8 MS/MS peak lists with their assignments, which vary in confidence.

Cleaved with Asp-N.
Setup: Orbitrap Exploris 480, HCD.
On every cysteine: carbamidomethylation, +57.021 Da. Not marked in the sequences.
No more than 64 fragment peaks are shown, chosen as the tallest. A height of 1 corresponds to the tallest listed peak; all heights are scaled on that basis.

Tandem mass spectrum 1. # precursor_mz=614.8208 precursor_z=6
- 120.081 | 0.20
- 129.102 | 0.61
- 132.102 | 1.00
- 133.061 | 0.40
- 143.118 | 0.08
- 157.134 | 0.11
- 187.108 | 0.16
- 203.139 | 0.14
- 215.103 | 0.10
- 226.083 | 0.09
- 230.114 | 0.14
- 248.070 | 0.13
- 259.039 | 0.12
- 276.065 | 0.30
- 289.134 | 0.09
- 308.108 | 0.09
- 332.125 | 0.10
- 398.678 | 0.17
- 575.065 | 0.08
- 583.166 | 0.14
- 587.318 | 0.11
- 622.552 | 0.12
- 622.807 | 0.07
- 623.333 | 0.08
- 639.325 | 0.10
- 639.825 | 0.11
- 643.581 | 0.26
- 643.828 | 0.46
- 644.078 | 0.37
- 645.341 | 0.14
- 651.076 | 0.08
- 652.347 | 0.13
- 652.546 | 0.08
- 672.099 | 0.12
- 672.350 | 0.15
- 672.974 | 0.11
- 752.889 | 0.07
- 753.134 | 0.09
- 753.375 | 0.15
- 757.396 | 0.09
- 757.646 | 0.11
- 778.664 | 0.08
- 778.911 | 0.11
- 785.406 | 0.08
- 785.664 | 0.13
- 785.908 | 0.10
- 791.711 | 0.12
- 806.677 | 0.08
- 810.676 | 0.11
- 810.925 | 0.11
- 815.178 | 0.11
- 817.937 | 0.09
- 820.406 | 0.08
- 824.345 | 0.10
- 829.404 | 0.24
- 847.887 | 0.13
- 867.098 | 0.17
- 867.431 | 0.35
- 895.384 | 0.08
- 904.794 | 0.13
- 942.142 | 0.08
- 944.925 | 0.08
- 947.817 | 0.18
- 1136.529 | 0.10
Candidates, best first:
#1 DCFCKIAAGIKNNSN[+0.9840]GHQLKDLILQKGITQNAL [0.65]
#2 DCFCKIAAGIKN[+0.9840]NSNGHQLKDLILQKGITQNAL [0.10]
#3 DCFCKIAAGIKNN[+0.9840]SNGHQLKDLILQKGITQNAL [0.10]
#4 something unlisted [0.15]
Positional isomers that this scan does not fully resolve.
Marked peaks (best match):
- 120.081 | 0.20 immonium F
- 129.102 | 0.61 n/a
- 132.102 | 1.00 y1
- 133.061 | 0.40 n/a
- 143.118 | 0.08 n/a
- 157.134 | 0.11 n/a
- 187.108 | 0.16 n/a
- 203.139 | 0.14 y2
- 215.103 | 0.10 n/a
- 226.083 | 0.09 n/a
- 230.114 | 0.14 n/a
- 248.070 | 0.13 a2
- 259.039 | 0.12 n/a
- 276.065 | 0.30 b2
- 289.134 | 0.09 n/a
- 308.108 | 0.09 n/a
- 332.125 | 0.10 n/a
- 398.678 | 0.17 n/a
- 575.065 | 0.08 n/a
- 583.166 | 0.14 b4
- 587.318 | 0.11 n/a
- 622.552 | 0.12 n/a
- 622.807 | 0.07 n/a
- 623.333 | 0.08 n/a
- 639.325 | 0.10 n/a
- 639.825 | 0.11 n/a
- 643.581 | 0.26 n/a
- 643.828 | 0.46 n/a
- 644.078 | 0.37 n/a
- 645.341 | 0.14 n/a
- 651.076 | 0.08 n/a
- 652.347 | 0.13 n/a
- 652.546 | 0.08 n/a
- 672.099 | 0.12 n/a
- 672.350 | 0.15 n/a
- 672.974 | 0.11 b18^3+
- 752.889 | 0.07 n/a
- 753.134 | 0.09 n/a
- 753.375 | 0.15 n/a
- 757.396 | 0.09 n/a
- 757.646 | 0.11 n/a
- 778.664 | 0.08 n/a
- 778.911 | 0.11 n/a
- 785.406 | 0.08 n/a
- 785.664 | 0.13 n/a
- 785.908 | 0.10 n/a
- 791.711 | 0.12 b21^3+
- 806.677 | 0.08 n/a
- 810.676 | 0.11 n/a
- 810.925 | 0.11 n/a
- 815.178 | 0.11 n/a
- 817.937 | 0.09 n/a
- 820.406 | 0.08 n/a
- 824.345 | 0.10 b6
- 829.404 | 0.24 b22^3+
- 847.887 | 0.13 b15^2+
- 867.098 | 0.17 b23^3+
- 867.431 | 0.35 b23^3+ 13C
- 895.384 | 0.08 b7
- 904.794 | 0.13 b24^3+
- 942.142 | 0.08 n/a
- 944.925 | 0.08 b17^2+
- 947.817 | 0.18 n/a
- 1136.529 | 0.10 b10

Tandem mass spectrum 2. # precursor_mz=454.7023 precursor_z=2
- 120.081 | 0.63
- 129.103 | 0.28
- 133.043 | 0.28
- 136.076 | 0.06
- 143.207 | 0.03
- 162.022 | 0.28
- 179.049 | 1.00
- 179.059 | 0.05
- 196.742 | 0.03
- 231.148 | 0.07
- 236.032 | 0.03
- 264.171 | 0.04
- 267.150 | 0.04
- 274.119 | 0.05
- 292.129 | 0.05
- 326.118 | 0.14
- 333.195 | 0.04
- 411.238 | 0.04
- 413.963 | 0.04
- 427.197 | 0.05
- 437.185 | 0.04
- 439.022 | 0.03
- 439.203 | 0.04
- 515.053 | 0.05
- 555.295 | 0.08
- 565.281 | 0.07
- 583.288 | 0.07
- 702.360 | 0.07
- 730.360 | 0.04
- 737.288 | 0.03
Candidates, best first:
#1 KYGSFFC [0.35]
#2 something unlisted [0.65]
Marked peaks:
- 120.081 | 0.63 immonium F
- 129.103 | 0.28 n/a
- 133.043 | 0.28 immonium C(cam)
- 136.076 | 0.06 immonium Y
- 143.207 | 0.03 n/a
- 162.022 | 0.28 n/a
- 179.049 | 1.00 y1
- 179.059 | 0.05 n/a
- 196.742 | 0.03 n/a
- 231.148 | 0.07 n/a
- 236.032 | 0.03 n/a
- 264.171 | 0.04 a2
- 267.150 | 0.04 n/a
- 274.119 | 0.05 internal GSF-18
- 292.129 | 0.05 internal GSF
- 326.118 | 0.14 y2
- 333.195 | 0.04 n/a
- 411.238 | 0.04 n/a
- 413.963 | 0.04 n/a
- 427.197 | 0.05 n/a
- 437.185 | 0.04 n/a
- 439.022 | 0.03 n/a
- 439.203 | 0.04 n/a
- 515.053 | 0.05 n/a
- 555.295 | 0.08 a5
- 565.281 | 0.07 b5-18
- 583.288 | 0.07 b5
- 702.360 | 0.07 a6
- 730.360 | 0.04 b6
- 737.288 | 0.03 n/a

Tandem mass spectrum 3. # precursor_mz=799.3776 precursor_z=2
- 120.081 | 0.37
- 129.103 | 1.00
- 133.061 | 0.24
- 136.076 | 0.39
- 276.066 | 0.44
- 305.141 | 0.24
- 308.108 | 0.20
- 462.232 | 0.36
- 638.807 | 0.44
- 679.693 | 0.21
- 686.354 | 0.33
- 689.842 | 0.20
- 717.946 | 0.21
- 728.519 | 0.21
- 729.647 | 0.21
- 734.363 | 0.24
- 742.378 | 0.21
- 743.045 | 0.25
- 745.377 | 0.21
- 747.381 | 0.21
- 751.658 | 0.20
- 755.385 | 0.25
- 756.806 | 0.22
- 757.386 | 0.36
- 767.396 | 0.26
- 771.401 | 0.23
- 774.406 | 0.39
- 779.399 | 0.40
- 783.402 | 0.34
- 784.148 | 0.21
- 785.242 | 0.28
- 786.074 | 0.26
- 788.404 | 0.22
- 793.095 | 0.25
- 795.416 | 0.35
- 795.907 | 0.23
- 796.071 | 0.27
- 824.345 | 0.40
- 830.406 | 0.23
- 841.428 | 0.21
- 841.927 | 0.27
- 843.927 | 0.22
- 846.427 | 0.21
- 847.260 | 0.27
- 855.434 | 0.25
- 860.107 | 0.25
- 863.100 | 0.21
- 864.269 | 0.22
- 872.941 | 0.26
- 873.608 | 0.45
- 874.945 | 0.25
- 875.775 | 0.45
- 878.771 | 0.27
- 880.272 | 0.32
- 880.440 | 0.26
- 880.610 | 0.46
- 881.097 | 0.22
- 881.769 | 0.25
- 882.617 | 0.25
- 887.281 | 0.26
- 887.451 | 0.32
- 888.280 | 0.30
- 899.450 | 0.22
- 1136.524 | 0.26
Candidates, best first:
#1 DCFCKIAAGIKNNS [0.30]
#2 something unlisted [0.70]
Marked peaks:
- 120.081 | 0.37 immonium F
- 129.103 | 1.00 n/a
- 133.061 | 0.24 n/a
- 136.076 | 0.39 n/a
- 276.066 | 0.44 b2
- 305.141 | 0.24 n/a
- 308.108 | 0.20 n/a
- 462.232 | 0.36 y4
- 638.807 | 0.44 n/a
- 679.693 | 0.21 n/a
- 686.354 | 0.33 y7-17
- 689.842 | 0.20 b12^2+
- 717.946 | 0.21 n/a
- 728.519 | 0.21 n/a
- 729.647 | 0.21 n/a
- 734.363 | 0.24 n/a
- 742.378 | 0.21 n/a
- 743.045 | 0.25 n/a
- 745.377 | 0.21 n/a
- 747.381 | 0.21 n/a
- 751.658 | 0.20 n/a
- 755.385 | 0.25 n/a
- 756.806 | 0.22 n/a
- 757.386 | 0.36 y8-17
- 767.396 | 0.26 n/a
- 771.401 | 0.23 n/a
- 774.406 | 0.39 y8
- 779.399 | 0.40 n/a
- 783.402 | 0.34 n/a
- 784.148 | 0.21 n/a
- 785.242 | 0.28 n/a
- 786.074 | 0.26 n/a
- 788.404 | 0.22 n/a
- 793.095 | 0.25 n/a
- 795.416 | 0.35 n/a
- 795.907 | 0.23 n/a
- 796.071 | 0.27 n/a
- 824.345 | 0.40 b6
- 830.406 | 0.23 n/a
- 841.428 | 0.21 n/a
- 841.927 | 0.27 n/a
- 843.927 | 0.22 n/a
- 846.427 | 0.21 n/a
- 847.260 | 0.27 n/a
- 855.434 | 0.25 n/a
- 860.107 | 0.25 n/a
- 863.100 | 0.21 n/a
- 864.269 | 0.22 n/a
- 872.941 | 0.26 n/a
- 873.608 | 0.45 n/a
- 874.945 | 0.25 n/a
- 875.775 | 0.45 n/a
- 878.771 | 0.27 n/a
- 880.272 | 0.32 n/a
- 880.440 | 0.26 n/a
- 880.610 | 0.46 n/a
- 881.097 | 0.22 n/a
- 881.769 | 0.25 n/a
- 882.617 | 0.25 n/a
- 887.281 | 0.26 n/a
- 887.451 | 0.32 n/a
- 888.280 | 0.30 n/a
- 899.450 | 0.22 n/a
- 1136.524 | 0.26 b10

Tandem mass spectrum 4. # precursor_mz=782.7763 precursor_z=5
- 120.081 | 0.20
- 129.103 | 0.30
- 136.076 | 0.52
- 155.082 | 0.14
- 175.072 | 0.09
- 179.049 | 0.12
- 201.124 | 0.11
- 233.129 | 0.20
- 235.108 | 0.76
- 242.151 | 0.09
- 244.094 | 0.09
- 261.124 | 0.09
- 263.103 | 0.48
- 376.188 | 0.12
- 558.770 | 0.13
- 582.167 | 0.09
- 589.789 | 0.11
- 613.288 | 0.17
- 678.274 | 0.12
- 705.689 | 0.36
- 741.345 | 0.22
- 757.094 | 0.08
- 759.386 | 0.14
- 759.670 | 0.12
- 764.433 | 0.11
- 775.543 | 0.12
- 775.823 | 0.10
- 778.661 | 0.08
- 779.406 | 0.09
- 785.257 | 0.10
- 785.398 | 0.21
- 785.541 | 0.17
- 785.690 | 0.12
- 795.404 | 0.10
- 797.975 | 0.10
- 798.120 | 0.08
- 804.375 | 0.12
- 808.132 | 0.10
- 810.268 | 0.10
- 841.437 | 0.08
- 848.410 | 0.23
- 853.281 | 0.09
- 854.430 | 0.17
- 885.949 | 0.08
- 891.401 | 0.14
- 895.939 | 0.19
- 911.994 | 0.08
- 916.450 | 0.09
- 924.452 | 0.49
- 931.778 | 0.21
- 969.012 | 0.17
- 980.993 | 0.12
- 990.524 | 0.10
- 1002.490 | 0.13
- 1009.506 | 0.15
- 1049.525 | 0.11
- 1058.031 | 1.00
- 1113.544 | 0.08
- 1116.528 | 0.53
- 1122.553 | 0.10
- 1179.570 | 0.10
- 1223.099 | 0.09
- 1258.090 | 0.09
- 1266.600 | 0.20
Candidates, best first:
#1 DFLQGRMPGNPYSSNEPGIGPLMRDIKNKICQDC picked at isotope +2 [0.99]
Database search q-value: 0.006
Marked peaks:
- 120.081 | 0.20 immonium F
- 129.103 | 0.30 n/a
- 136.076 | 0.52 immonium Y
- 155.082 | 0.14 internal PG
- 175.072 | 0.09 internal SS
- 179.049 | 0.12 y1
- 201.124 | 0.11 n/a
- 233.129 | 0.20 internal PY-28
- 235.108 | 0.76 a2
- 242.151 | 0.09 internal LQ
- 244.094 | 0.09 internal NE
- 261.124 | 0.09 internal PY
- 263.103 | 0.48 b2
- 376.188 | 0.12 b3
- 558.770 | 0.13 b10^2+
- 582.167 | 0.09 y4
- 589.789 | 0.11 y9^2+
- 613.288 | 0.17 n/a
- 678.274 | 0.12 internal PYSSNE
- 705.689 | 0.36 y18^3+
- 741.345 | 0.22 n/a
- 757.094 | 0.08 n/a
- 759.386 | 0.14 n/a
- 759.670 | 0.12 n/a
- 764.433 | 0.11 n/a
- 775.543 | 0.12 n/a
- 775.823 | 0.10 n/a
- 778.661 | 0.08 n/a
- 779.406 | 0.09 n/a
- 785.257 | 0.10 n/a
- 785.398 | 0.21 n/a
- 785.541 | 0.17 n/a
- 785.690 | 0.12 n/a
- 795.404 | 0.10 n/a
- 797.975 | 0.10 n/a
- 798.120 | 0.08 n/a
- 804.375 | 0.12 n/a
- 808.132 | 0.10 n/a
- 810.268 | 0.10 n/a
- 841.437 | 0.08 n/a
- 848.410 | 0.23 b7
- 853.281 | 0.09 n/a
- 854.430 | 0.17 n/a
- 885.949 | 0.08 n/a
- 891.401 | 0.14 n/a
- 895.939 | 0.19 y14^2+
- 911.994 | 0.08 n/a
- 916.450 | 0.09 n/a
- 924.452 | 0.49 y15^2+
- 931.778 | 0.21 n/a
- 969.012 | 0.17 n/a
- 980.993 | 0.12 y16^2+
- 990.524 | 0.10 n/a
- 1002.490 | 0.13 b9
- 1009.506 | 0.15 y17^2+
- 1049.525 | 0.11 y18-17^2+
- 1058.031 | 1.00 y18^2+
- 1113.544 | 0.08 y19-18^2+
- 1116.528 | 0.53 b10
- 1122.553 | 0.10 y19^2+
- 1179.570 | 0.10 y20^2+
- 1223.099 | 0.09 y21^2+
- 1258.090 | 0.09 y22-17^2+
- 1266.600 | 0.20 y22^2+

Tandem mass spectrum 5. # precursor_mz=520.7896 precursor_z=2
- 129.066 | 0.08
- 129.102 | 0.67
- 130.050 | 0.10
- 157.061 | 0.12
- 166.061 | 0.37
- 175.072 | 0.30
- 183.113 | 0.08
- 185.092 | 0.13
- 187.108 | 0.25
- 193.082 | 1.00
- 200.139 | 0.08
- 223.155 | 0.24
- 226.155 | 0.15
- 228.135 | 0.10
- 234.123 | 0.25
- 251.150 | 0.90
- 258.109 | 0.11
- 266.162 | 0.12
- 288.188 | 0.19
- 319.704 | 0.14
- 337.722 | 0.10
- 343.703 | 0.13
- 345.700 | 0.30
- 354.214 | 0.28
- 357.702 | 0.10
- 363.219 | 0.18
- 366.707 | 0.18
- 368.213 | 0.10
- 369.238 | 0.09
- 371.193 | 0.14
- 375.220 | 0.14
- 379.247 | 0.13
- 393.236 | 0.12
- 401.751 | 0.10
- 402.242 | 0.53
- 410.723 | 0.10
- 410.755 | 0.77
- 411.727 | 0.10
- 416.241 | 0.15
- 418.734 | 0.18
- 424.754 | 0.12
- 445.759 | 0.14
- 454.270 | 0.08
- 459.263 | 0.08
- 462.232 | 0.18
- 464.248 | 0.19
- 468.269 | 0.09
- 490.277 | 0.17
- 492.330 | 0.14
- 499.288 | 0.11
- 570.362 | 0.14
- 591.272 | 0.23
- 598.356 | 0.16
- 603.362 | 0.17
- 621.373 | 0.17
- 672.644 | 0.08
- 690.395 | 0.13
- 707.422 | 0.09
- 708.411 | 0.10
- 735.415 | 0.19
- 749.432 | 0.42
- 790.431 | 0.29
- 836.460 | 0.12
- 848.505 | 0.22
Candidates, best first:
#1 LHKLEQVSS [0.99]
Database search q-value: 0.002
Marked peaks:
- 129.066 | 0.08 n/a
- 129.102 | 0.67 n/a
- 130.050 | 0.10 n/a
- 157.061 | 0.12 n/a
- 166.061 | 0.37 n/a
- 175.072 | 0.30 y2-18
- 183.113 | 0.08 n/a
- 185.092 | 0.13 n/a
- 187.108 | 0.25 n/a
- 193.082 | 1.00 y2
- 200.139 | 0.08 n/a
- 223.155 | 0.24 a2
- 226.155 | 0.15 n/a
- 228.135 | 0.10 n/a
- 234.123 | 0.25 n/a
- 251.150 | 0.90 b2
- 258.109 | 0.11 n/a
- 266.162 | 0.12 n/a
- 288.188 | 0.19 n/a
- 319.704 | 0.14 n/a
- 337.722 | 0.10 n/a
- 343.703 | 0.13 n/a
- 345.700 | 0.30 n/a
- 354.214 | 0.28 n/a
- 357.702 | 0.10 n/a
- 363.219 | 0.18 n/a
- 366.707 | 0.18 b6-17^2+
- 368.213 | 0.10 n/a
- 369.238 | 0.09 n/a
- 371.193 | 0.14 internal LEQ
- 375.220 | 0.14 b6^2+
- 379.247 | 0.13 b3
- 393.236 | 0.12 n/a
- 401.751 | 0.10 n/a
- 402.242 | 0.53 n/a
- 410.723 | 0.10 n/a
- 410.755 | 0.77 n/a
- 411.727 | 0.10 n/a
- 416.241 | 0.15 b7-17^2+
- 418.734 | 0.18 n/a
- 424.754 | 0.12 b7^2+
- 445.759 | 0.14 n/a
- 454.270 | 0.08 n/a
- 459.263 | 0.08 b8-18^2+
- 462.232 | 0.18 n/a
- 464.248 | 0.19 y8^2+
- 468.269 | 0.09 b8^2+
- 490.277 | 0.17 n/a
- 492.330 | 0.14 b4
- 499.288 | 0.11 internal KLEQ
- 570.362 | 0.14 n/a
- 591.272 | 0.23 n/a
- 598.356 | 0.16 n/a
- 603.362 | 0.17 b5-18
- 621.373 | 0.17 b5
- 672.644 | 0.08 n/a
- 690.395 | 0.13 n/a
- 707.422 | 0.09 n/a
- 708.411 | 0.10 n/a
- 735.415 | 0.19 n/a
- 749.432 | 0.42 b6
- 790.431 | 0.29 y7
- 836.460 | 0.12 n/a
- 848.505 | 0.22 b7

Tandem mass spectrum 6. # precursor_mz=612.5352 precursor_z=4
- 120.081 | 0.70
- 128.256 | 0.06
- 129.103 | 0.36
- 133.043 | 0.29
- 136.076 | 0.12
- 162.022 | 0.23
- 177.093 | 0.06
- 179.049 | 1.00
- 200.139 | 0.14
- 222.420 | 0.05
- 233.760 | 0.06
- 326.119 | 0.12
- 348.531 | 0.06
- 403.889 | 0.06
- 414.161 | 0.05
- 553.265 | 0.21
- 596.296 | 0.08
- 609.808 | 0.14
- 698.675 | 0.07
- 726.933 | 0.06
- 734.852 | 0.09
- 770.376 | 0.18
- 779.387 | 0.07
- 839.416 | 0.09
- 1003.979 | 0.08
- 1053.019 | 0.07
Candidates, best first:
#1 AKVCHKDHEISYAKYGSFFC [0.90]
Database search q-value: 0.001
Marked peaks:
- 120.081 | 0.70 immonium F
- 128.256 | 0.06 n/a
- 129.103 | 0.36 n/a
- 133.043 | 0.29 immonium C(cam)
- 136.076 | 0.12 immonium Y
- 162.022 | 0.23 n/a
- 177.093 | 0.06 n/a
- 179.049 | 1.00 y1
- 200.139 | 0.14 b2
- 222.420 | 0.05 n/a
- 233.760 | 0.06 n/a
- 326.119 | 0.12 y2
- 348.531 | 0.06 n/a
- 403.889 | 0.06 n/a
- 414.161 | 0.05 n/a
- 553.265 | 0.21 b9^2+
- 596.296 | 0.08 b5
- 609.808 | 0.14 b10^2+
- 698.675 | 0.07 n/a
- 726.933 | 0.06 n/a
- 734.852 | 0.09 b12^2+
- 770.376 | 0.18 b13^2+
- 779.387 | 0.07 n/a
- 839.416 | 0.09 b7
- 1003.979 | 0.08 n/a
- 1053.019 | 0.07 b18-17^2+

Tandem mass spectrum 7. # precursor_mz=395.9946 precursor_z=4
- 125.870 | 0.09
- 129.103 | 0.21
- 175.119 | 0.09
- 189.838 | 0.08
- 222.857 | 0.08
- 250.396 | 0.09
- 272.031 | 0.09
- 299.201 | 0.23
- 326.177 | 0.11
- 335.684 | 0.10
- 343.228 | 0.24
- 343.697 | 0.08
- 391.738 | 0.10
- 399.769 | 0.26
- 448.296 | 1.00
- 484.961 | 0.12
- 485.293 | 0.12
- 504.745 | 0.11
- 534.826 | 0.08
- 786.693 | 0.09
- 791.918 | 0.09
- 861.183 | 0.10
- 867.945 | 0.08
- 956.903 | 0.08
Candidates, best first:
#1 KGKEKDPLAALRVR [0.90]
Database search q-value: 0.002
Marked peaks:
- 125.870 | 0.09 n/a
- 129.103 | 0.21 n/a
- 175.119 | 0.09 y1
- 189.838 | 0.08 n/a
- 222.857 | 0.08 n/a
- 250.396 | 0.09 n/a
- 272.031 | 0.09 n/a
- 299.201 | 0.23 y8^3+
- 326.177 | 0.11 n/a
- 335.684 | 0.10 n/a
- 343.228 | 0.24 y6^2+
- 343.697 | 0.08 b6^2+
- 391.738 | 0.10 p-17^4+
- 399.769 | 0.26 y7^2+
- 448.296 | 1.00 y8^2+
- 484.961 | 0.12 y13^3+
- 485.293 | 0.12 y13^3+ 13C
- 504.745 | 0.11 n/a
- 534.826 | 0.08 n/a
- 786.693 | 0.09 n/a
- 791.918 | 0.09 n/a
- 861.183 | 0.10 n/a
- 867.945 | 0.08 n/a
- 956.903 | 0.08 n/a

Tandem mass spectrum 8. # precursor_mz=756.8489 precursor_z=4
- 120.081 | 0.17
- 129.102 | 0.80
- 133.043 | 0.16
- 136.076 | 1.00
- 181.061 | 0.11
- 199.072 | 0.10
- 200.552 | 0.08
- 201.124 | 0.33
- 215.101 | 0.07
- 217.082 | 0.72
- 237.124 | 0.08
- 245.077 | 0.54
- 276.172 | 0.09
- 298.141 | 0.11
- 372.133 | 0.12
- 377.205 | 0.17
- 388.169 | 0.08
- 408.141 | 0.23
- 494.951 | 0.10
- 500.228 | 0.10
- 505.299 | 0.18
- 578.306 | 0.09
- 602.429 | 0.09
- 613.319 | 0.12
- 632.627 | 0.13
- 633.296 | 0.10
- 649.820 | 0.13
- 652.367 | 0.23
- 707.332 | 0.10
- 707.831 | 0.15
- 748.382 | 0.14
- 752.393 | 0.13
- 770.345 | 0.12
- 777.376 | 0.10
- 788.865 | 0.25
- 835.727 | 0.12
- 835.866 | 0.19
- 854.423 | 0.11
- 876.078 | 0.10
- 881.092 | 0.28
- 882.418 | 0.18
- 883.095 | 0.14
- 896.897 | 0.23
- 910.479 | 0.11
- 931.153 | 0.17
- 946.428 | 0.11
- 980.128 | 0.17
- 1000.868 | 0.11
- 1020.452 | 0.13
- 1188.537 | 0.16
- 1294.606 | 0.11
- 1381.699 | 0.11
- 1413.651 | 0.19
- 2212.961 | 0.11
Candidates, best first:
#1 DEYIKPNCIVDTYN[+0.9840]CCNLVFKKET [0.90]
#2 DEYIKPNCIVDTYNCCN[+0.9840]LVFKKET [0.05]
Positional isomers that this scan does not fully resolve.
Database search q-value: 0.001
Marked peaks (best match):
- 120.081 | 0.17 immonium F
- 129.102 | 0.80 n/a
- 133.043 | 0.16 immonium C(cam)
- 136.076 | 1.00 immonium Y
- 181.061 | 0.11 n/a
- 199.072 | 0.10 n/a
- 200.552 | 0.08 n/a
- 201.124 | 0.33 n/a
- 215.101 | 0.07 internal VD
- 217.082 | 0.72 a2
- 237.124 | 0.08 n/a
- 245.077 | 0.54 b2
- 276.172 | 0.09 internal FK
- 298.141 | 0.11 n/a
- 372.133 | 0.12 internal PNC
- 377.205 | 0.17 y3
- 388.169 | 0.08 internal NCI
- 408.141 | 0.23 b3
- 494.951 | 0.10 n/a
- 500.228 | 0.10 internal KPNC
- 505.299 | 0.18 y4
- 578.306 | 0.09 n/a
- 602.429 | 0.09 n/a
- 613.319 | 0.12 n/a
- 632.627 | 0.13 n/a
- 633.296 | 0.10 n/a
- 649.820 | 0.13 y10^2+
- 652.367 | 0.23 y5
- 707.332 | 0.10 y11^2+
- 707.831 | 0.15 y11^2+ 13C
- 748.382 | 0.14 n/a
- 752.393 | 0.13 n/a
- 770.345 | 0.12 n/a
- 777.376 | 0.10 n/a
- 788.865 | 0.25 y12^2+
- 835.727 | 0.12 n/a
- 835.866 | 0.19 n/a
- 854.423 | 0.11 n/a
- 876.078 | 0.10 n/a
- 881.092 | 0.28 n/a
- 882.418 | 0.18 n/a
- 883.095 | 0.14 n/a
- 896.897 | 0.23 y14^2+
- 910.479 | 0.11 n/a
- 931.153 | 0.17 n/a
- 946.428 | 0.11 y15^2+
- 980.128 | 0.17 n/a
- 1000.868 | 0.11 n/a
- 1020.452 | 0.13 b8
- 1188.537 | 0.16 y19^2+
- 1294.606 | 0.11 n/a
- 1381.699 | 0.11 n/a
- 1413.651 | 0.19 y11
- 2212.961 | 0.11 n/a